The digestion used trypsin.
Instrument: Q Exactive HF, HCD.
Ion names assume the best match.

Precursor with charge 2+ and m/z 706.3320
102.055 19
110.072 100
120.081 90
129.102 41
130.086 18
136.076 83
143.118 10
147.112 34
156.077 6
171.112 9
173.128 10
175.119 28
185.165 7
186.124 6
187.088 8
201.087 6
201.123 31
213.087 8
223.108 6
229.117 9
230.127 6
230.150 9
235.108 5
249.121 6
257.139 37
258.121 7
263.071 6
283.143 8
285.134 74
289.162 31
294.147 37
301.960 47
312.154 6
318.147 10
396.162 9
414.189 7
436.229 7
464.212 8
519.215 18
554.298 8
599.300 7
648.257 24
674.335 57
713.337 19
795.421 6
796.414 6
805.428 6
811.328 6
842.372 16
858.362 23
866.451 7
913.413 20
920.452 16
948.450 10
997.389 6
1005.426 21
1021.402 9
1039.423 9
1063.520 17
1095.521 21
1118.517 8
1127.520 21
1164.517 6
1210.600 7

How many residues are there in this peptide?
The peptide is 11 residues long.

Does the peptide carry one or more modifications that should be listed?
Yes, the peptide is modified: oxidation on M10.

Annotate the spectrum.
Imm-E: 102.06
Imm-H: 110.07
Imm-F: 120.08
y1-H2O: 129.10
y1-NH3: 130.09
y1: 147.11
y2-CH4SO: 230.15
a2: 257.14
b2: 285.13
y2: 294.15
b3-H2O: 396.16
y4: 554.30
parent-CH4SO 2+: 674.34
b7: 858.36
b8: 1005.43
y9-CH4SO: 1063.52
b9: 1118.52
y9: 1127.52
y10-CH4SO: 1210.60

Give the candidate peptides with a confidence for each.
1. HFEESVEFLM[+15.9949]K (confidence 0.99)

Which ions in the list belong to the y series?
y1, y2, y4 and y9.

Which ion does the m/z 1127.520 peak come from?
mz=1127.520; ion=y9; description=the last 9 residues (EESVEFLMK), charge 1+